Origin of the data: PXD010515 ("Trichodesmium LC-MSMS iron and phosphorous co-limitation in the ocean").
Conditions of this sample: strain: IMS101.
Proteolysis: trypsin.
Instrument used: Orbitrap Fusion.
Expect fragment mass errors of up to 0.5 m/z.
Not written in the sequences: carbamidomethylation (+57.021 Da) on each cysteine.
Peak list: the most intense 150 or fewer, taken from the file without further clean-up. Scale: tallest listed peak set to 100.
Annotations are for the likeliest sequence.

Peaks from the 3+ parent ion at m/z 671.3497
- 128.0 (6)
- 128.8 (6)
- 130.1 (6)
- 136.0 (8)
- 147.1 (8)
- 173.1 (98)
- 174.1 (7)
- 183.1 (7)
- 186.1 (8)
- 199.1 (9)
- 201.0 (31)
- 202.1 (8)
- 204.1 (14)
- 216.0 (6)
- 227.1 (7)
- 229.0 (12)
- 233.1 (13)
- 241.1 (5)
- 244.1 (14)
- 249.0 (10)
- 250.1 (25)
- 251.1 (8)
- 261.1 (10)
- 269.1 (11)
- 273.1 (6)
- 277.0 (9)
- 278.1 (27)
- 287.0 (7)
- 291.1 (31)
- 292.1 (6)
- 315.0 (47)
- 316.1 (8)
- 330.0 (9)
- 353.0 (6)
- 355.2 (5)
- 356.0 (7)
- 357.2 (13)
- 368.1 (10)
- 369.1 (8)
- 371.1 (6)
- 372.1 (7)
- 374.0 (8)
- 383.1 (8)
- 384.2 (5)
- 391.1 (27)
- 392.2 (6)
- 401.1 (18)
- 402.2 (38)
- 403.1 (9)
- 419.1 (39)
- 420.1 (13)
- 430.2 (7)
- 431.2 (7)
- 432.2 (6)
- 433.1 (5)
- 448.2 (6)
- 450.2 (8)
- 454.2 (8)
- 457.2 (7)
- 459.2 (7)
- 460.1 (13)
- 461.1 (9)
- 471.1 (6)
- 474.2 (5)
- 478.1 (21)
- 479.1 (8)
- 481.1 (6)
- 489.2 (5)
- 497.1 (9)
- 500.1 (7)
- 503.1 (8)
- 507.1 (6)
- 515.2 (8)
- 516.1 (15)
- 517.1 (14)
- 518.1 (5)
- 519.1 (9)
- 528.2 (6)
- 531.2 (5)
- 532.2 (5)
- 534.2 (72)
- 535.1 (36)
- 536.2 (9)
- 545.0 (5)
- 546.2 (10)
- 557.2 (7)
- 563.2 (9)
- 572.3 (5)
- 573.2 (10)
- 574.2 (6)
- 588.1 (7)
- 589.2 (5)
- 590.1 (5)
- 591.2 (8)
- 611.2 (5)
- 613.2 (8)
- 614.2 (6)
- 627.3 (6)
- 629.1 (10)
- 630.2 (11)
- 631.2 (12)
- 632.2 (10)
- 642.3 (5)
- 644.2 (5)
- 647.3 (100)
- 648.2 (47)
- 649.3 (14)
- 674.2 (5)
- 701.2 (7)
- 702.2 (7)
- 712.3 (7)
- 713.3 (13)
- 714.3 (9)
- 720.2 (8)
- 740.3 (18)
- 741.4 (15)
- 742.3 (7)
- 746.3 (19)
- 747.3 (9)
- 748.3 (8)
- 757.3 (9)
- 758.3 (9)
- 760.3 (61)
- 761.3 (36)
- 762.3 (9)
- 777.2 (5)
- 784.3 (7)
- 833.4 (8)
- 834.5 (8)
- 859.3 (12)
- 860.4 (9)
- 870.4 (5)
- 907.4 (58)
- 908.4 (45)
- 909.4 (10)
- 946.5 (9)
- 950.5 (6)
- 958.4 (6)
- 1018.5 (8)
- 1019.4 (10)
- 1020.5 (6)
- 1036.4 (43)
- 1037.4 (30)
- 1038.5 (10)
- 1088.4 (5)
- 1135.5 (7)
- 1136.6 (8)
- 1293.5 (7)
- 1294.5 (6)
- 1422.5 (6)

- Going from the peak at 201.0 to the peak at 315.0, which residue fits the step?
  Measured gap 114.0 versus residue mass 114.0: a match to asparagine (N).

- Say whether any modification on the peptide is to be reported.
  No, none to report.

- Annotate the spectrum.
  147.1 [y(1) +K]; 204.1 [y(2) +G]; 291.1 [y(3) +S]; 419.1 [y(4) +Q]; 534.2 [y(5) +D]; 647.3 [y(6) +L]; 760.3 [y(7) +L]; 907.4 [y(8) +F]; 454.2 [y(8) 2+]; 1036.4 [y(9) +E]; 1135.5 [y(10) +V]; 1293.5 [y(12) +GT]; 201.0 [b(2) +SI]; 315.0 [b(3) +N]; 478.1 [b(4) +Y]; 591.2 [b(5) +L]; 740.3 [b(14) 2+]; 273.1 [y(3)-H2O]; 401.1 [y(4)-H2O]; 516.1 [y(5)-H2O]; 1018.5 [y(9)-H2O]; 1019.4 [y(9)-NH3]; 460.1 [b(4)-H2O]; 573.2 [b(5)-H2O]; 631.2 [b(6)-NH3]; 701.2 [b(7)-H2O]; 859.3 [b(9)-H2O]; 958.4 [b(10)-H2O]; 173.1 [a(2)]; 563.2 [a(5)]; 630.2 [y(6)-NH3 or b(6)-H2O]; 136.0 [imm(Y)]; 420.1 [y(4) isotope]; 479.1 [b(4) isotope]; 761.3 [y(7) isotope]; 1020.5 [y(9)-NH3 isotope]; 1037.4 [y(9) isotope]; 1294.5 [y(12) isotope]

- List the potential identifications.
  SINYLGAGTVEFLLDQSGK (near certain, 99%)